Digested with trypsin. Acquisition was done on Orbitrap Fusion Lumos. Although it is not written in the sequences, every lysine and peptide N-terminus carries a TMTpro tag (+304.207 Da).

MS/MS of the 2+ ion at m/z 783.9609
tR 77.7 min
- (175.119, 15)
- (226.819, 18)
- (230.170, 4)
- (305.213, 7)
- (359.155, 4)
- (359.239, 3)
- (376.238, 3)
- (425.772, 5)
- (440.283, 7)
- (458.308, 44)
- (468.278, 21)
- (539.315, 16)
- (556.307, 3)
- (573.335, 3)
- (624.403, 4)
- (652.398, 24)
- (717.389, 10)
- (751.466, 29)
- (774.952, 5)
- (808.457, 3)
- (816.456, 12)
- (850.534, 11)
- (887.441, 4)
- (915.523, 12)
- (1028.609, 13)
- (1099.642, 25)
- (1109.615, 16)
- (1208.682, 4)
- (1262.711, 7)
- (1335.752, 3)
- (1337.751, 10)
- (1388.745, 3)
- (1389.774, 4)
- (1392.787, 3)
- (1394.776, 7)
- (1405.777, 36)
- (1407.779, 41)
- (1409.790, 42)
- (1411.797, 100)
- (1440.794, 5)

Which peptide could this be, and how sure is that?
1. YALVVGSDVLAR [firm]

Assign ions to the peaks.
y1+ = 175.12, tag ion = 305.21, VGSD internal = 359.16, y3+ = 359.24, a1+ = 440.28, y4+ = 458.31, b1+ = 468.28, b2+ = 539.32, y5-NH3+ = 556.31, y5+ = 573.34, a3+ = 624.40, b3+ = 652.40, y7+ = 717.39, b4+ = 751.47, precursor-H2O++ = 774.95, y8+ = 816.46, b5+ = 850.53, y9+ = 915.52, y10+ = 1028.61, y11+ = 1099.64, b8+ = 1109.62, b9+ = 1208.68

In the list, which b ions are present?
b1, b2, b3, b4, b5, b8 and b9.